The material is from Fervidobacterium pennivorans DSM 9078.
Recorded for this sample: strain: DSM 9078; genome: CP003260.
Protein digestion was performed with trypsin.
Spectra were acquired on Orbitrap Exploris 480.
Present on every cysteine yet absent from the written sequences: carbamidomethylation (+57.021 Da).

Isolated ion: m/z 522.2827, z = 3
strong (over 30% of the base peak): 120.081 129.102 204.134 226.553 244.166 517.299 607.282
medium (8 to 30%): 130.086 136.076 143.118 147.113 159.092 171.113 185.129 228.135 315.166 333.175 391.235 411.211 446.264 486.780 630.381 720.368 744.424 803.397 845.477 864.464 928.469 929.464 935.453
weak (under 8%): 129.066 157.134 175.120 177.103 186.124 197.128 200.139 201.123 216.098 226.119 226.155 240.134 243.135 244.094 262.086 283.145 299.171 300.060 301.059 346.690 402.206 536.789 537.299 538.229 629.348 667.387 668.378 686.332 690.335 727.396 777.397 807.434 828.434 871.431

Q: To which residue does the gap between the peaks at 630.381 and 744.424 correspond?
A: The peaks are 114.043 apart, matching asparagine (N) with residue mass 114.043.

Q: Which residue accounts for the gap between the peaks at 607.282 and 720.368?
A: The gap equals 113.086 and corresponds to leucine or isoleucine (L/I), which has a residue mass of 113.084.

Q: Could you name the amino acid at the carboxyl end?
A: K = lysine.

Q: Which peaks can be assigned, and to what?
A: 607.282 [b5], 120.081 [imm F], 129.102 [y1-H2O], 517.299 [y5], 204.134 [y2], 720.368 [b6], 935.453 [b8], 147.113 [y1], 446.264 [y4], 315.166 [y3-H2O], 630.381 [y6], 333.175 [y3], 744.424 [y7], 803.397 [b7-H2O], 228.135 [int. NL], 130.086 [y1-NH3], 411.211 [b7^2], 185.129 [int. LA], 845.477 [y8], 200.139 [int. NL-CO], 216.098 [int. TN], 299.171 [int. NLA], 157.134 [int. LA-CO], 186.124 [y2-H2O], 727.396 [y7-NH3], 537.299 [y10^2], 243.135 [int. LE], 402.206 [b7-H2O^2]

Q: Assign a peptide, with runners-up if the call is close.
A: SRFTDITNLALEGK
Estimated confidence: 99%

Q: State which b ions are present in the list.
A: b5, b6, b7 and b8.

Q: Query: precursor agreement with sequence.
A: By calculation the m/z is 522.2825, which means an error of +0.4 ppm.

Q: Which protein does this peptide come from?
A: Uncharacterized stress-induced protein (Ferpe_1961, H9UER6), residues 264 to 277.

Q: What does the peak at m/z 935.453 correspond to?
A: The ion observed at m/z 935.453 is b8. It represents the first 8 residues (SRFTDITN), charge 1+.